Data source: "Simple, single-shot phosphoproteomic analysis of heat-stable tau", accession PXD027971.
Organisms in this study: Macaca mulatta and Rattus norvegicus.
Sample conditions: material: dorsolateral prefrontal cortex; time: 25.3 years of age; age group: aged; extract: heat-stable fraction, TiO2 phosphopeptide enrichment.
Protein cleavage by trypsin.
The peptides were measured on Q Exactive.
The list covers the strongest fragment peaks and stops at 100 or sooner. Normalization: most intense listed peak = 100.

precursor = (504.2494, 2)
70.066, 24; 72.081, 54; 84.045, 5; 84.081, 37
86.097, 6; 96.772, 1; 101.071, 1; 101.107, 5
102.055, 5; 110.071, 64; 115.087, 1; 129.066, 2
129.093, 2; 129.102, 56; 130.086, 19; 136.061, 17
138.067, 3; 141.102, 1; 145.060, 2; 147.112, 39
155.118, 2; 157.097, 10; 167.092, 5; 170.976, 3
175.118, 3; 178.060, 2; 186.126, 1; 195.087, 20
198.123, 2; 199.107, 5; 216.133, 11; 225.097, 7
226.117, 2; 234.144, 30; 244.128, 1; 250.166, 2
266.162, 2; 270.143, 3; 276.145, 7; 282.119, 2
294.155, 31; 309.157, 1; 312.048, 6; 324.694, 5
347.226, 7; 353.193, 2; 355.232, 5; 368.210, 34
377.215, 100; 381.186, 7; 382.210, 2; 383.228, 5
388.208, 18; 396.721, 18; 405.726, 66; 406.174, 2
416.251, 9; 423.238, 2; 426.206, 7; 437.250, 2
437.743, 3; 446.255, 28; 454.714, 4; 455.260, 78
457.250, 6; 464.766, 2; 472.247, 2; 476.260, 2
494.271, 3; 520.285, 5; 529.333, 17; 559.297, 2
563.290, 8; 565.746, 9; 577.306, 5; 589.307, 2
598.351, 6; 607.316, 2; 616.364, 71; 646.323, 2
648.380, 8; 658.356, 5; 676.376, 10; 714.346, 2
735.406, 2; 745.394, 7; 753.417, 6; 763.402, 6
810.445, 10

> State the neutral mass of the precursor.
That works out to 1006.484 Da: (m/z − 1.00728) × 2.

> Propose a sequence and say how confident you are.
1) VGHSLS[Phospho]ISK (confidence 0.99)

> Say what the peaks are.
- imm(V), 72.081
- imm(K-NH3), 84.081
- imm(L/I), 86.097
- imm(K), 101.107
- imm(H), 110.071
- a_2, 129.102
- y_1-NH3, 130.086
- y_1, 147.112
- b_2, 157.097
- GH-CO internal, 167.092
- GH internal, 195.087
- y_2-H2O, 216.133
- HS internal, 225.097
- y_2, 234.144
- a_3, 266.162
- b_3-H2O, 276.145
- GHS internal, 282.119
- b_3, 294.155
- y_3, 347.226
- a_4, 353.193
- y_7-H3PO4^2+, 377.215
- b_4, 381.186
- b_8-H3PO4^2+, 382.210
- y_8-H3PO4^2+, 405.726
- y_4-H3PO4, 416.251
- y_7^2+, 426.206
- y_8^2+, 454.714
- prec-H3PO4^2+, 455.260
- b_5-H2O, 476.260
- b_5, 494.271
- y_5-H3PO4, 529.333
- b_6-H3PO4, 563.290
- y_6-H3PO4, 616.364
- b_7-H3PO4, 676.376
- y_6, 714.346
- y_7-H3PO4, 753.417
- b_8-H3PO4, 763.402
- y_8-H3PO4, 810.445

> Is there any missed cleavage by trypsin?
No missed sites.